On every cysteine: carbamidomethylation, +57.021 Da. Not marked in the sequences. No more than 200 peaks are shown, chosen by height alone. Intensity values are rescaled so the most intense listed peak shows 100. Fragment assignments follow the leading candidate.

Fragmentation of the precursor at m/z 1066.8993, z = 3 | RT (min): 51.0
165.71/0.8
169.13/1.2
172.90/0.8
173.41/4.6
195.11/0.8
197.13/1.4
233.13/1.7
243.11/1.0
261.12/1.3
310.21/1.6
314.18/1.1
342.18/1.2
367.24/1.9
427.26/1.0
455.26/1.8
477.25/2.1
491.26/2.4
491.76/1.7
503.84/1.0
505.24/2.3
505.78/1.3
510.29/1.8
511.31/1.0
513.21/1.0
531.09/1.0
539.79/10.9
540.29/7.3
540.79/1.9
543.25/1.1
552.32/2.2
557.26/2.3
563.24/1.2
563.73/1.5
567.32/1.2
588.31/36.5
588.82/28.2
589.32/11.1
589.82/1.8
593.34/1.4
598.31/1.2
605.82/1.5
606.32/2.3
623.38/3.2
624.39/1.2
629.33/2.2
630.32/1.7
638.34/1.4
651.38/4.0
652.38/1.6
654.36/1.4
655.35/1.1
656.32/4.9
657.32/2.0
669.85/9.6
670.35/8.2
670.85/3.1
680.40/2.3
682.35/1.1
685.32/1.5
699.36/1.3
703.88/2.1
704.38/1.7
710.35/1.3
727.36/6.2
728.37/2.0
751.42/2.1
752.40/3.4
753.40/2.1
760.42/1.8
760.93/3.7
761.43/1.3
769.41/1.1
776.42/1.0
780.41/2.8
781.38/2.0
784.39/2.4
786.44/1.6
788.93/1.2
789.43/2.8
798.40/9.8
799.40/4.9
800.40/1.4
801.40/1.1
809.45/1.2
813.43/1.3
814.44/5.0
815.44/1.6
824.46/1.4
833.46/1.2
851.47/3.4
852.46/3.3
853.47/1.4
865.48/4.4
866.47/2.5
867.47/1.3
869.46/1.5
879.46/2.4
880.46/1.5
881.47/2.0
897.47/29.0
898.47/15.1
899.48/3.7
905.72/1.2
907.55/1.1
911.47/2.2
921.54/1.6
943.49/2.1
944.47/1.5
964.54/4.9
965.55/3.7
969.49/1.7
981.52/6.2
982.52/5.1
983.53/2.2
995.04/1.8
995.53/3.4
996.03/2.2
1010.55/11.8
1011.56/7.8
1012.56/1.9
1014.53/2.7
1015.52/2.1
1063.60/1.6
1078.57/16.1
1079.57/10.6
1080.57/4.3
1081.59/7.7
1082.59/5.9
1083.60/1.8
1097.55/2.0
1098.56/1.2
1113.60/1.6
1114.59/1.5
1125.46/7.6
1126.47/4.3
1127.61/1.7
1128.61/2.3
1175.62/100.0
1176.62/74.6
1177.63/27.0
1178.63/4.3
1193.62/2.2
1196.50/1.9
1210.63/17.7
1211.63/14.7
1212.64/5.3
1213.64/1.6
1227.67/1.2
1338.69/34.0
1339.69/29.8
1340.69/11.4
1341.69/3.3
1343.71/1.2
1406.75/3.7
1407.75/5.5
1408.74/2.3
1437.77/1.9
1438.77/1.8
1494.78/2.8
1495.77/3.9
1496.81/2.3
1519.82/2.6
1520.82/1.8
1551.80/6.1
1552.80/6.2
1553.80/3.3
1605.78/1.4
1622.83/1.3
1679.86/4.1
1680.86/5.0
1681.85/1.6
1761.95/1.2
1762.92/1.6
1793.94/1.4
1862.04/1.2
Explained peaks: y11 at 1175.62, y11 isotope at 1176.62, y11 2+ at 588.31, y12 at 1338.69, y12 isotope at 1339.69, b9 at 897.47, y11 2+ isotope at 588.82, y11 2nd isotope at 1177.63, b12 at 1210.63, y10 at 1078.57, b9 isotope at 898.47, b12 isotope at 1211.63, b10 at 1010.55, y12 2nd isotope at 1340.69, y11 2+ 2nd isotope at 589.32, y10 2+ at 539.79, y10 isotope at 1079.57, b8 at 798.40, y12 2+ at 669.85, y12 2+ isotope at 670.35, b10 isotope at 1011.56, b11 at 1081.59, y10 2+ isotope at 540.29, y15 isotope at 1552.80, y9 at 981.52, b7 at 727.36, y15 at 1551.80, b11 isotope at 1082.59, b14 isotope at 1407.75, b12 2nd isotope at 1212.64, y9 isotope at 982.52, y17 isotope at 1680.86, b8 isotope at 799.40, b6 at 656.32, y10 2nd isotope at 1080.57, y11 3rd isotope at 1178.63, y17 at 1679.86, y14 isotope at 1495.77, b14 at 1406.75, b9 2nd isotope at 899.48, y20 2+ isotope at 995.53, y15 2nd isotope at 1553.80, y12 3rd isotope at 1341.69, y12 2+ 2nd isotope at 670.85, y14 at 1494.78, b15 at 1519.82, b9-H2O at 879.46, y9 2+ at 491.26, b5 at 557.26, b14 2nd isotope at 1408.74, y9 2nd isotope at 983.53, y20 2+ 2nd isotope at 996.03, b6 isotope at 657.32, b7 isotope at 728.37, b8-NH3 at 781.38, y10 2+ 2nd isotope at 540.79, internal PVIG at 367.24, b10 2nd isotope at 1012.56, y20 2+ at 995.04, b15 isotope at 1520.82, b11 2nd isotope at 1083.60, y11 2+ 3rd isotope at 589.82, y9 2+ isotope at 491.76, internal YP-CO at 233.13, internal PVI at 310.21, y17 2nd isotope at 1681.85, b12 3rd isotope at 1213.64, b9-H2O isotope at 880.46, y5 at 593.34, internal PV at 197.13, y7 at 813.43, internal YP at 261.12, y16 at 1622.83, y25-H2O 2+ at 1227.67, b19 at 1761.95, internal PV-CO at 169.13, internal GAGG at 243.11, internal PP at 195.11
Proposed peptide: LGEEQVAAVIAEPVIGAGGVYPPPAGYFASLR
Probability: 0.99
Molecular formula: C148H228N36O43; Calculated monoisotopic mass: 3197.6761 Da; Precursor error: -0.0 ppm; Intensity explained: 78%; Bonds covered: 20 of 31; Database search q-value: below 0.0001; Source protein: L-lysine--8-amino-7-oxononanoate transaminase (bioK2, A0A0D8FS89); Measured neutral mass: 3197.676 Da; Order taken from the database: L1-Q5, P13-V14, P24-A25, G26-Y27, F28-R32

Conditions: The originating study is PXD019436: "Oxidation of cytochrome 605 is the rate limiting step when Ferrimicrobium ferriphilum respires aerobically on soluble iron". Derived from Ferrimicrobium acidiphilum DSM 19497. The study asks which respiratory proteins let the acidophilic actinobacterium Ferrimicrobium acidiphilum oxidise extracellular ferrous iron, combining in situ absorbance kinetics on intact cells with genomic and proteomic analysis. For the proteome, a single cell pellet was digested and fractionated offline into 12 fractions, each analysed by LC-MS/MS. Recorded for this sample: strain: DSM 19497; material: cells. Proteins were proteolysed with trypsin. Measured on Orbitrap Fusion (HCD).